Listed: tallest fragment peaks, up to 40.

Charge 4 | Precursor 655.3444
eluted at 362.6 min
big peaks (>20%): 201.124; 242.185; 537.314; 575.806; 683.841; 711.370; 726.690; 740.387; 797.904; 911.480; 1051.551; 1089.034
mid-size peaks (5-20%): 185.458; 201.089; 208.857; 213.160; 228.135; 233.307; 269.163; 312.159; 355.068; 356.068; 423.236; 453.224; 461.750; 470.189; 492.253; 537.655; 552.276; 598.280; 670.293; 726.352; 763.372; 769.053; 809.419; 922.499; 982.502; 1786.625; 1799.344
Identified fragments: 423.236 = y3+ +FTR, 552.276 = y4+ +E, 809.419 = y6+ +KE, 922.499 = y7+ +L, 461.750 = y7++, 1051.551 = y8+ +E, 575.806 = y9++ +V, 683.841 = y11++ +SE, 740.387 = y12++ +L, 797.904 = y13++ +D, 1089.034 = y18++, 726.352 = y18+++, 769.053 = y19+++ +K, 201.124 = b2+ +TV, 911.480 = b8+, 213.160 = int(VI), 242.185 = int(IK), 470.189 = int(PEDQ), 726.690 = y18+++ M+1
Shortlist:
1. TVIKPEDQLDLSEVELKEEFTR | 0.99
Mods: none; Elemental formula: C115H188N28O41; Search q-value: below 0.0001; Source protein: Uncharacterized protein (TRIADDRAFT_22484, B3RRL1); Location: 21-42; Residues whose order the peaks leave open: T1-V2, P5-Q8, S12-E13, K17-E18, F20-R22

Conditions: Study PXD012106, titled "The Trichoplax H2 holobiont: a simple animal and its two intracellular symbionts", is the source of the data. The sample analysed here came from Trichoplax sp. H2. Sample conditions: material: whole animals. enzyme=trypsin. Fragmentation: HCD; instrument: Q Exactive.